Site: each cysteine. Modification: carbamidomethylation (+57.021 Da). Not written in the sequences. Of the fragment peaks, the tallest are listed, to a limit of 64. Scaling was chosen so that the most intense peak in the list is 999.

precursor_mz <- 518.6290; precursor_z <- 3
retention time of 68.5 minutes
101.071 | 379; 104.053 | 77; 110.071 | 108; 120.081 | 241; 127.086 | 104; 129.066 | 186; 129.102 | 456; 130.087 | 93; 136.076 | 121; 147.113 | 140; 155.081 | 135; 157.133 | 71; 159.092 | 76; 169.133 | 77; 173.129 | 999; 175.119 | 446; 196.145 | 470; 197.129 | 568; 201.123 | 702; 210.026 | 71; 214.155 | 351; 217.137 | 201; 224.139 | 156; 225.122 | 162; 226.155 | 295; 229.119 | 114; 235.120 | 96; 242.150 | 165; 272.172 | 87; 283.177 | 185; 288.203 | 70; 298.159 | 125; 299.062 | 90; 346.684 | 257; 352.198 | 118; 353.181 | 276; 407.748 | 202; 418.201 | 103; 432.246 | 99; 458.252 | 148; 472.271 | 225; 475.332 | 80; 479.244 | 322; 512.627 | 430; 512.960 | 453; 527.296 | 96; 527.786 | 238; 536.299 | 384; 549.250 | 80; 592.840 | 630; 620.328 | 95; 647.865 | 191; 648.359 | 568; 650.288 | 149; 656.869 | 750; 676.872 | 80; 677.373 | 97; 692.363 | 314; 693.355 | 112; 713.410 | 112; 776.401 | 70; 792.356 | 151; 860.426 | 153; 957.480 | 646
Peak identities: a1+ at 101.07; y1+ at 175.12; a2+ at 214.16; b2-H2O+ at 224.14; b2-NH3+ at 225.12; b2+ at 242.15; b3-H2O+ at 352.20; b3-NH3+ at 353.18; y6++ at 407.75; y7++ at 472.27; precursor-H2O+++ at 512.63; precursor-NH3+++ at 512.96; y8-H2O++ at 527.30; y8-NH3++ at 527.79; y8++ at 536.30; y9++ at 592.84; y10-H2O++ at 647.87; y10-NH3++ at 648.36; y10++ at 656.87; y11++ at 713.41
Shortlist: {"QIQLQEQEIIRR": 0.99}
Modified residues: none
Chemical formula: C66H116N22O21
Calculated mass: 1552.8685 Da
Precursor error: -2.2 ppm
Explained intensity: 42%
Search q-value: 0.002
Protein: Band 7 domain-containing protein (DPMN_150656, A0A9D4FI36)
Position in protein: 265-276
Observed mass: 1552.865 Da
Order not fixed by the main ion series: Q7-R11

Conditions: The biological source of the sample is Dreissena rostriformis bugensis. Sample details: material: digestive gland. Digestion: trypsin. Instrument: Q Exactive HF-X.